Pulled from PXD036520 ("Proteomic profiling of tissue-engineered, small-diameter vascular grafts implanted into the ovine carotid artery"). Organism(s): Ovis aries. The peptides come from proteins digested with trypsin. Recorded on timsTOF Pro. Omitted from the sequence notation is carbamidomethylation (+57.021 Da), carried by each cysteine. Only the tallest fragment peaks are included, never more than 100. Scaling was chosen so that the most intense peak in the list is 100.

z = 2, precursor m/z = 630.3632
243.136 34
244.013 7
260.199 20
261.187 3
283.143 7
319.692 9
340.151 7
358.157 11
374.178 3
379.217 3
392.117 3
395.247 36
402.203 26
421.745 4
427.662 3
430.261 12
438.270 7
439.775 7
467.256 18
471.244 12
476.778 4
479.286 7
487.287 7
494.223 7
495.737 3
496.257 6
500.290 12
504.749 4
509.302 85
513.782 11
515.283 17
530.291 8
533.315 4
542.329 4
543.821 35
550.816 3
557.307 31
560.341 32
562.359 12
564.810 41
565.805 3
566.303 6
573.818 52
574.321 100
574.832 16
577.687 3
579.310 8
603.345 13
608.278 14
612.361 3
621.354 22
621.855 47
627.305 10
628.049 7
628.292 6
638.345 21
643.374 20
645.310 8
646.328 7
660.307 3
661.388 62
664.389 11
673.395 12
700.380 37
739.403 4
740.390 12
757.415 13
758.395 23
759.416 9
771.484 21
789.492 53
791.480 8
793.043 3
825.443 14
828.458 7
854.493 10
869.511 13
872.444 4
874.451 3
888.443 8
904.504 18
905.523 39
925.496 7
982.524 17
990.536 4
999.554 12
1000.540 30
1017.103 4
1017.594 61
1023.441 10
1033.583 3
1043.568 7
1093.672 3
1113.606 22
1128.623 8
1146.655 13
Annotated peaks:
260.199	y2 +LK
560.341	y5 +GKD
661.388	y6 +T
789.492	y7 +K
395.247	y7^2
904.504	y8 +D
1017.594	y9 +L
509.302	y9^2
1146.655	y10 +E
573.818	y10^2
243.136	b2 +IE
471.244	b4 +LD
700.380	b6 +KT
757.415	b7 +G
1000.540	b9 +KD
1113.606	b10 +L
557.307	b10^2
542.329	y5-H2O
643.374	y6-H2O
771.484	y7-H2O
500.290	y9-H2O^2
1128.623	y10-H2O
564.810	y10-H2O^2
739.403	b7-H2O
740.390	b7-NH3
982.524	b9-H2O
621.354	precursor-H2O^2
621.855	precursor-NH3^2
Call: IELDKTGKDLK (0.99)
Mass error: -1.1 ppm
Intensity explained: 54%
Backbone bonds with an ion: 9 of 10
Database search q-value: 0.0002
Order taken from the database: K8-D9